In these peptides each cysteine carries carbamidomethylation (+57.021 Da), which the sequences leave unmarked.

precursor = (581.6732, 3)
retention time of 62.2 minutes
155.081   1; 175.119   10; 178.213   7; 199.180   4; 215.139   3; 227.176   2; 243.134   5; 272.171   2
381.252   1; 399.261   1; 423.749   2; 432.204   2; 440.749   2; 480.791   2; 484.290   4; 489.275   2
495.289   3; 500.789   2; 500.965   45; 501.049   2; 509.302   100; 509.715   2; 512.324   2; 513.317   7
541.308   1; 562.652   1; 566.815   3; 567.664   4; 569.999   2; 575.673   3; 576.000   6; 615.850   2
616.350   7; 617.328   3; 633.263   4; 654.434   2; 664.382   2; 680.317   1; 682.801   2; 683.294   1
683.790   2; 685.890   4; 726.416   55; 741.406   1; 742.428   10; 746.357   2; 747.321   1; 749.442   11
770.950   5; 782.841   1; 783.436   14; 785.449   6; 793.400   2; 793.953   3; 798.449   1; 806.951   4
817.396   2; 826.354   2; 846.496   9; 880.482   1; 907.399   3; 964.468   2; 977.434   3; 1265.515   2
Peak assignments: 155.081 is internal GP, 175.119 is y1, 215.139 is a2, 243.134 is b2, 423.749 is y7-NH3++, 440.749 is b8++, 480.791 is y8++, 484.290 is internal LRVD, 489.275 is b9++, 495.289 is b4-NH3, 500.789 is y9-NH3++, 500.965 is y13+++, 509.302 is y9++, 512.324 is b4, 513.317 is y4, 566.815 is y10++, 575.673 is parent-H2O+++, 576.000 is parent-NH3+++, 615.850 is b11++, 616.350 is y11++, 664.382 is b12++, 685.890 is y12-NH3++, 726.416 is b6, 742.428 is y13-NH3++, 749.442 is y6-NH3, 783.436 is b7, 806.951 is y14-NH3++, 846.496 is y7-NH3
Best match: LELRVDGPPPRPQLR (0.99)
Mods: none
Molecular formula: C77H131N25O21
Calculated mass: 1741.9951 Da
Share of listed intensity explained: 79%
Bond coverage: 10 of 14
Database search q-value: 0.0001
Order not shown by the fragments: L1-E2, L3-R4, P10-R11, Q13-L14

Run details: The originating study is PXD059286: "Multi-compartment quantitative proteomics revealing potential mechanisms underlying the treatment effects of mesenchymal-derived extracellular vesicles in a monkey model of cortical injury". Organism: Macaca mulatta. Sample conditions: material: depleted plasma; health: cortical injury of primary motor cortex; time: 14 days after injury (before second infusion). Enzyme used for proteolysis: trypsin. The peptide ions were fragmented by HCD; the mass spectrometer was Orbitrap Fusion Lumos.